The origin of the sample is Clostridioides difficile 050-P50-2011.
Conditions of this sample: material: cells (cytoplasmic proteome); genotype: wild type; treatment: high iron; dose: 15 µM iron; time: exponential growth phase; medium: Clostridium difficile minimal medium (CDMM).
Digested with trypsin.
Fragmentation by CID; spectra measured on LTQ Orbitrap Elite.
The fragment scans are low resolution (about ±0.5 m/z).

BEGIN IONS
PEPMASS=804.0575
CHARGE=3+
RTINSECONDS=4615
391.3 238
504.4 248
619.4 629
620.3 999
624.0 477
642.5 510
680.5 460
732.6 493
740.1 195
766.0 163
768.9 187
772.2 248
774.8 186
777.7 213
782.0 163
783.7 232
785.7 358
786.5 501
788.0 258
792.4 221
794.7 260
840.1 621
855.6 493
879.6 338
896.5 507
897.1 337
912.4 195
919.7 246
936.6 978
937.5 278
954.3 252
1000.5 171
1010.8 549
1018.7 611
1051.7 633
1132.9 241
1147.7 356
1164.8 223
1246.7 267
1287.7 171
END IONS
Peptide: M[Oxidation]ETEIPTTVEVLDGFIDLDEK - 99%
PTMs: oxidation on M1
Molecular formula: C105H168N22O40S
Precursor mass error: -0.1 ppm
Cleavages seen: 12 of 20
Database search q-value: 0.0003
Source protein: Formylglycinamidine ribonucleotide synthetase (purL_1, A0A381I4Y3)
Location: 90-110
Fragment matches: 391.3 [y3 +DEK] | 504.4 [y4 +L] | 619.4 [y5 +D] | 732.6 [y6 +I] | 879.6 [y7 +F] | 936.6 [y8 +G] | 1051.7 [y9 +D] | 1164.8 [y10 +L] | 620.3 [b5] | 1018.7 [b9] | 1147.7 [b10 +E] | 1246.7 [b11 +V] | 624.0 [b11(2+)] | 680.5 [b12(2+) +L] | 840.1 [b15(2+) +DGF] | 954.3 [b17(2+) +ID] | 1010.8 [b18(2+) +L] | 1132.9 [b20(2+) +DE] | 1000.5 [b9-18] | 937.5 [y8+i]